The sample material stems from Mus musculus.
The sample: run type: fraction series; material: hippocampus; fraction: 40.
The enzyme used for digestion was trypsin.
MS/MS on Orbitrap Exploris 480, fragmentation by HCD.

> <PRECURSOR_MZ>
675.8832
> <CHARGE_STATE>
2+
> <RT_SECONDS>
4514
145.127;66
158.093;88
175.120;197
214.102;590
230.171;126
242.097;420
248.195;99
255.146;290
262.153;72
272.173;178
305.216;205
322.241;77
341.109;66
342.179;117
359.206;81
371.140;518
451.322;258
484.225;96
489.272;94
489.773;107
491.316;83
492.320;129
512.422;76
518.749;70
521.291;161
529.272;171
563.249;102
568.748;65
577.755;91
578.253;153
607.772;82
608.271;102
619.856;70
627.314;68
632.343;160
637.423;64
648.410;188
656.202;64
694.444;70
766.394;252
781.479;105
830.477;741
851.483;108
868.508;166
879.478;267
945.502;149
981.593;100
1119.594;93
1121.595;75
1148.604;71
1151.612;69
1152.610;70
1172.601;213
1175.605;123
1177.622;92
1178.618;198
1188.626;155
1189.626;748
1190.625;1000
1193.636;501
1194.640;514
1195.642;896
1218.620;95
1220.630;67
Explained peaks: y1 +R at 175.12, y2 +P at 272.17, y3 +S at 359.21, y8 at 830.48, y9 +D at 945.50, b2 +[TMTpro]-TD at 521.29, b5 +TSG at 766.39, b6 +L at 879.48, y1-NH3 at 158.09, y2-NH3 at 255.15, y3-NH3 at 342.18, a6 at 851.48, whole tag at 305.22
Suggested sequence: [TMTpro]-TDTSGLLSPR
Est. probability: 0.99
PTMs: a TMTpro tag on the N-terminus | Calculated monoisotopic mass: 1349.7475 Da | Error: +3.2 ppm | Explained intensity: 23% | Bond coverage: 7 of 9 | From protein: Microtubule-associated tumor suppressor candidate 2 homolog (Mtus2, Q3UHD3) | Species: Mus musculus | Residues the ladder does not order: T3-G5